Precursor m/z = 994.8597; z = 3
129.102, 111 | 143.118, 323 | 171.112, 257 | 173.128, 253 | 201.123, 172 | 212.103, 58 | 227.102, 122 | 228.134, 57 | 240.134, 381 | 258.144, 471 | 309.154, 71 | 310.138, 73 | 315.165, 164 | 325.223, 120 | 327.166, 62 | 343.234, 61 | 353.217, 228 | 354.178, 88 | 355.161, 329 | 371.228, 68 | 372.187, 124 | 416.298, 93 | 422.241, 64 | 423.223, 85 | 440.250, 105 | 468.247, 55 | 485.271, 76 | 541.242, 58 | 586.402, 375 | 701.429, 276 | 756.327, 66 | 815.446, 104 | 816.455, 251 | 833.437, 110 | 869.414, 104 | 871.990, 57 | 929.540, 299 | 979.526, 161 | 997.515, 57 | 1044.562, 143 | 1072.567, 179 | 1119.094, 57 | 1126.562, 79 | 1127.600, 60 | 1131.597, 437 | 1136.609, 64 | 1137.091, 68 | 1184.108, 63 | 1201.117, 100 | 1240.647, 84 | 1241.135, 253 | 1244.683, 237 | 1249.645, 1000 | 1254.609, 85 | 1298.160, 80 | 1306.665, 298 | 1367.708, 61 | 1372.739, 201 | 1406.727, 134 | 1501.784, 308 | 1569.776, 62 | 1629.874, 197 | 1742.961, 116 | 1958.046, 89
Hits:
- GISLNPEQWSQLKEQISDIDDAVRKL (confidence 0.99)
Elemental formula: C130H212N36O44; Calculated mass: 2981.5458 Da; Matched intensity: 84%; Backbone bonds with an ion: 19 of 25; From protein: Activated RNA polymerase II transcriptional coactivator p15 (SUB1, P53999); Species: Homo sapiens; Observed mass: 2981.557 Da
Assigned peaks:
129.102, 111 <none> | 143.118, 323 <a2> | 171.112, 257 <b2> | 173.128, 253 <internal IS-CO> | 201.123, 172 <internal IS> | 212.103, 58 <internal NP> | 227.102, 122 <internal PE> | 228.134, 57 <internal LN> | 240.134, 381 <b3-H2O> | 258.144, 471 <b3> | 309.154, 71 <none> | 310.138, 73 <none> | 315.165, 164 <internal SLN> | 325.223, 120 <none> | 327.166, 62 <none> | 343.234, 61 <a4> | 353.217, 228 <b4-H2O> | 354.178, 88 <none> | 355.161, 329 <internal PEQ> | 371.228, 68 <b4> | 372.187, 124 <none> | 416.298, 93 <y3> | 422.241, 64 <none> | 423.223, 85 <none> | 440.250, 105 <none> | 468.247, 55 <b5-NH3> | 485.271, 76 <b5> | 541.242, 58 <internal PEQW> | 586.402, 375 <y5> | 701.429, 276 <y6> | 756.327, 66 <internal PEQWSQ> | 815.446, 104 <y14²⁺> | 816.455, 251 <y7> | 833.437, 110 <none> | 869.414, 104 <none> | 871.990, 57 <y15²⁺> | 929.540, 299 <y8> | 979.526, 161 <y17²⁺> | 997.515, 57 <none> | 1044.562, 143 <y9> | 1072.567, 179 <y18²⁺> | 1119.094, 57 <none> | 1126.562, 79 <none> | 1127.600, 60 <y19-H2O²⁺> | 1131.597, 437 <y10> | 1136.609, 64 <none> | 1137.091, 68 <none> | 1184.108, 63 <none> | 1201.117, 100 <y20²⁺> | 1240.647, 84 <y21-H2O²⁺> | 1241.135, 253 <y21-NH3²⁺> | 1244.683, 237 <y11> | 1249.645, 1000 <y21²⁺> | 1254.609, 85 <none> | 1298.160, 80 <y22-NH3²⁺> | 1306.665, 298 <y22²⁺> | 1367.708, 61 <none> | 1372.739, 201 <y12> | 1406.727, 134 <y24²⁺> | 1501.784, 308 <y13> | 1569.776, 62 <none> | 1629.874, 197 <y14> | 1742.961, 116 <y15> | 1958.046, 89 <y17>

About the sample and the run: In terms of species, the sample is from Homo sapiens. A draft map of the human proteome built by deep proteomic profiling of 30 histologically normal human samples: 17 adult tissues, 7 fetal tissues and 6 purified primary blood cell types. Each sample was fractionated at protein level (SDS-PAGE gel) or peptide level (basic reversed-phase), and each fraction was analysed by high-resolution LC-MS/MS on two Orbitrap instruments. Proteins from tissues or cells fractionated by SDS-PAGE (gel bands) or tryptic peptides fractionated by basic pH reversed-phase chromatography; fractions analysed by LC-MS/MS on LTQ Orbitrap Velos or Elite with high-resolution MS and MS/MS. Sample details: clinical group: histologically normal; time: fetal; material: heart; extract: basic reversed-phase peptide fractionation; method: basic reversed-phase fractionation, LTQ Orbitrap Elite; fraction: 25. How were the ions fragmented? By HCD.